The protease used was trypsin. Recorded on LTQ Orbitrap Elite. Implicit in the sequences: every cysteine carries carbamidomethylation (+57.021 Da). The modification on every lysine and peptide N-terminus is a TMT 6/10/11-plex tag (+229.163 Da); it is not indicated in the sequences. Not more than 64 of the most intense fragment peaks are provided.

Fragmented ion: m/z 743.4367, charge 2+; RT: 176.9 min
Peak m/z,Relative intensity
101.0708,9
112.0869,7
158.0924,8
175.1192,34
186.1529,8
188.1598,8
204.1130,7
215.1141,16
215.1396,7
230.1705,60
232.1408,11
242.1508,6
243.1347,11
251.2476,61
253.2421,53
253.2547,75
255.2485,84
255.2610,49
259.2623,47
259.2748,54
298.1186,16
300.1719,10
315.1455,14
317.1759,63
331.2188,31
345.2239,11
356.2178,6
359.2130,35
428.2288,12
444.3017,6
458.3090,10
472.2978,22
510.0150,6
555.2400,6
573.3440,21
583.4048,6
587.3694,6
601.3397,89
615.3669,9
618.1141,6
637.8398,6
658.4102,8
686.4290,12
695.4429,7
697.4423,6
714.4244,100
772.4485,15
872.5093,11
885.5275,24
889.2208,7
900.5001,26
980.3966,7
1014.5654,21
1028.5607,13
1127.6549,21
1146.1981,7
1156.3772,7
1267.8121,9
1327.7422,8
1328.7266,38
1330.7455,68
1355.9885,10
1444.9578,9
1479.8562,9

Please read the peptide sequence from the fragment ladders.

With a charge of 2+, the precursor at m/z 743.4367 amounts to 1484.859 Da as a neutral molecule.

y fragments, read from the C-terminus, starting with one water and one proton (19.018):
y1 175.1192: +156.1014 = R
y2 232.1408: +57.0216 = G
y3 345.2239: +113.0831 = L/I
y4 458.3090: +113.0851 = L/I
y6 772.4485: +314.1395 = possibly Q + W
y7 885.5275: +113.0790 = L/I
y8 1014.5654: +129.0379 = E
y9 1127.6549: +113.0895 = L/I
Final y -> MH+: 358.21 = E with the terminal +229.16

b ions read from the N-terminal end; the starting point is a proton (1.007):
b1 359.2130: +358.2057 = E with the terminal +229.16
b2 472.2978: +113.0848 = L/I
b3 601.3397: +129.0419 = E
b4 714.4244: +113.0847 = L/I
b5 900.5001: +186.0757 = W
b6 1028.5607: +128.0606 = Q

The peptide assignment is ELELWQLLGR, for which the calculated mass is 1484.855 Da. The ladders do not distinguish L from I.

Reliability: almost certain, 99%
Ions assigned: [(101.0708, "imm Q"), (112.0869, "imm R-NH3"), (158.0924, "y1-NH3"), (175.1192, "y1"), (215.1141, "y2-NH3"), (230.1705, "cleaved tag"), (232.1408, "y2"), (331.2188, "a1"), (345.2239, "y3"), (356.2178, "int(LEL)"), (359.2130, "b1"), (428.2288, "int(LWQ)"), (444.3017, "a2"), (458.3090, "y4"), (472.2978, "b2"), (573.3440, "a3"), (601.3397, "b3"), (686.4290, "a4"), (714.4244, "b4"), (772.4485, "y6"), (872.5093, "a5"), (885.5275, "y7"), (900.5001, "b5"), (1014.5654, "y8"), (1028.5607, "b6"), (1127.6549, "y9")]